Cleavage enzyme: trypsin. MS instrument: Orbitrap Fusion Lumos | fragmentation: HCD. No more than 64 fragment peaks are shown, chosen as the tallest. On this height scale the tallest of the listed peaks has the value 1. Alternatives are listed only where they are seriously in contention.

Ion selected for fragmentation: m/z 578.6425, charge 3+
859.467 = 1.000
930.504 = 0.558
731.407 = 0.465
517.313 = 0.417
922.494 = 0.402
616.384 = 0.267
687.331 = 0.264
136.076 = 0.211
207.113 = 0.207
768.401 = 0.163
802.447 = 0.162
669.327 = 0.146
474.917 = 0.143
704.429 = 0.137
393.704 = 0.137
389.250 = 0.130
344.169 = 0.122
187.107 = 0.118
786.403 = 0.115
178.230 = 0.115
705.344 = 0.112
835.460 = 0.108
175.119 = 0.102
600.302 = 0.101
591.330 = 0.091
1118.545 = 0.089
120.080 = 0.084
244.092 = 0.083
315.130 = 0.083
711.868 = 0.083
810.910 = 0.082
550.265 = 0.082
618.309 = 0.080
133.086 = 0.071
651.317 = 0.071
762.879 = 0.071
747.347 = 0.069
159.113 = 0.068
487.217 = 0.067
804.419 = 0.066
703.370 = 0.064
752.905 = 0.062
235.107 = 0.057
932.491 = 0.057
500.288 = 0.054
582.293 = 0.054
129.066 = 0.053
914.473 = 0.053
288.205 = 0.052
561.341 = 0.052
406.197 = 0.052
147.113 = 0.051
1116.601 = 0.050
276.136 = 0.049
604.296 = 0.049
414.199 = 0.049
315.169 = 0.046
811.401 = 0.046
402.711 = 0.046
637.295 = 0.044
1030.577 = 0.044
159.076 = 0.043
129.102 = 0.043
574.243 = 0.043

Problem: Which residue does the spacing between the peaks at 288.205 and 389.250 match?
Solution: The distance between the peaks is 101.045, which fits the residue mass of threonine (T), 101.048.

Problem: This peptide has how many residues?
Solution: It has 18 residues.

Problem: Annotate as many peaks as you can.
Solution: 175.119 [y1]; 288.205 [y2]; 389.250 [y3]; 517.313 [y4]; 616.384 [y5]; 731.407 [y6]; 802.447 [y7]; 859.467 [y8]; 930.504 [y9]; 1116.601 [y11]; 159.076 [b2]; 618.309 [b7]; 705.344 [b8]; 804.419 [b9]; 1118.545 [b13]; 500.288 [y4-NH3]; 487.217 [b6-H2O]; 600.302 [b7-H2O]; 687.331 [b8-H2O]; 786.403 [b9-H2O]; 914.473 [b11-H2O]; 129.066 [int(AG)]; 159.113 [int(SV-CO)]; 187.107 [int(SV)]; 244.092 [int(GAD)]; 315.130 [int(AGAD)]; 315.169 [int(SVAG)]; 414.199 [int(ADVQ)]

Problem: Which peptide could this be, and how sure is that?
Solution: TGSGTTLSVAGADVQTLR [very strong, 99%]

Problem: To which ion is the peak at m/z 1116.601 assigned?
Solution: The peak at m/z 1116.601 is the ion y11, which here means the last 11 residues (SVAGADVQTLR), charge 1+.

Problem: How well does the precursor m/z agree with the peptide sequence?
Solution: Compared with the calculated m/z (578.6391), the error amounts to +5.8 ppm.

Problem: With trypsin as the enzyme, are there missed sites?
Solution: None were missed.

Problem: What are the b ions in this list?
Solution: b2, b7, b8, b9 and b13.